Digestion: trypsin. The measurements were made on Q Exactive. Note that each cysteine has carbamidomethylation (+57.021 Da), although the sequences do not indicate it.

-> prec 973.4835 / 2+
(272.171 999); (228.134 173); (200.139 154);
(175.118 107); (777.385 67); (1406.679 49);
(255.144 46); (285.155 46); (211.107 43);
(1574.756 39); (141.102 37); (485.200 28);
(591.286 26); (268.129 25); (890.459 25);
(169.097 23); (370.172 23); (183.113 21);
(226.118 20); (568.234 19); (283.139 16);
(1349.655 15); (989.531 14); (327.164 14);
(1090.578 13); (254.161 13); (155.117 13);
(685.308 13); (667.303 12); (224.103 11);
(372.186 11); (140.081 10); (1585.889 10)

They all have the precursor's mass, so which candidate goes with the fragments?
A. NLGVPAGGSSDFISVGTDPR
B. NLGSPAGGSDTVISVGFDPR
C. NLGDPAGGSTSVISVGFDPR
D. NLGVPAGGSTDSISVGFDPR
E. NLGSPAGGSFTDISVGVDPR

Answer: B
The matched b and y ions number 4 for A, 13 for B, 8 for C, 7 for D and 8 for E.

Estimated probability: 99%
Fragment matches:
* 141.102 = int(PA-28)
* 169.097 = int(PA)
* 175.118 = y1
* 200.139 = a2
* 211.107 = b2-17
* 226.118 = int(PAG)
* 228.134 = b2
* 254.161 = y2-18
* 255.144 = y2-17
* 268.129 = b3-17
* 272.171 = y2
* 283.139 = int(PAGG)
* 285.155 = b3
* 370.172 = y3-17
* 372.186 = b4
* 485.200 = int(PAGGSD)
* 591.286 = y5
* 777.385 = y7
* 890.459 = y8
* 989.531 = y9
* 1090.578 = y10
* 1349.655 = y13
* 1406.679 = y14
* 1574.756 = y16